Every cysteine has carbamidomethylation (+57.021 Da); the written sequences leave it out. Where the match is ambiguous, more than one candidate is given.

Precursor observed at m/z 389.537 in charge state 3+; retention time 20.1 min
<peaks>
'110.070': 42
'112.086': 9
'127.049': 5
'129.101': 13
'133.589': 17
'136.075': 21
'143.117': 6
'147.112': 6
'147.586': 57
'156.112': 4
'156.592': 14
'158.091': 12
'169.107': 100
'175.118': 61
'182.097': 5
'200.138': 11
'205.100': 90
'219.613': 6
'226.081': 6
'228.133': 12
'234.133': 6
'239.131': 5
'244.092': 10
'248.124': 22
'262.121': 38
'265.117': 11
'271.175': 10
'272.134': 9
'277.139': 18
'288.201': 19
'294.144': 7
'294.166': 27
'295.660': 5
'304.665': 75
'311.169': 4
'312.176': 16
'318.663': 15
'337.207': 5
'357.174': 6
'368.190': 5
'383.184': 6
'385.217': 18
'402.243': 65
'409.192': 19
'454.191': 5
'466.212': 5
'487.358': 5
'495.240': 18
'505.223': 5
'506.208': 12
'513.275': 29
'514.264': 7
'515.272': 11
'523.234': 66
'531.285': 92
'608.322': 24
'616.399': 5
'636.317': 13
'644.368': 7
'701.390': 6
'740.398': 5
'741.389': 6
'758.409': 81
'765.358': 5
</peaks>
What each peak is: y1 +R 175.118; y2 +I 288.201; y3 +N 402.243; y4 +E 531.285; y5 +L 644.368; y6 +G 701.390; y7 +G 758.409; y9 2+ +RN(+0.98) 515.272; b2 +HR 294.166; b2 2+ 147.586; b3 +N(+0.98) 409.192; b3 2+ 205.100; b4 +G 466.212; b5 +G 523.234; b5 2+ 262.121; b6 +L 636.317; b6 2+ 318.663; b7 +E 765.358; b7 2+ 383.184; y1-NH3 158.091; y2-NH3 271.175; y3-NH3 385.217; y4-H2O 513.275; y4-NH3 514.264; y7-H2O 740.398; y7-NH3 741.389; b2-NH3 277.139; b5-H2O 505.223; b5-NH3 506.208; a5 495.240; a6 608.322; int(NI-CO) 200.138; int(EN-H2O) 226.081; int(NI) 228.133; int(EN) 244.092; int(RN(+0.98)) 272.134; int(LEN) 357.174; imm H 110.070; imm R-NH3 112.086
Match: HRN(+0.98)GGLENIR (very strong)
Modified residues: deamidation on N3; Molecular formula: C47H79N19O16; Bond coverage: 9 of 9; Protein: Replicative DNA helicase (Fjoh_0041, A5FNY6); Position in protein: 444-453; Order not fixed by the main ion series: none

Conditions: Sample source (organism): Flavobacterium johnsoniae UW101. Recorded for this sample: strain: UW101; material: soluble fraction; extract: SDS-PAGE gel bands, trypsin digest. Cleaved with trypsin. MS/MS acquired on Orbitrap Fusion Lumos.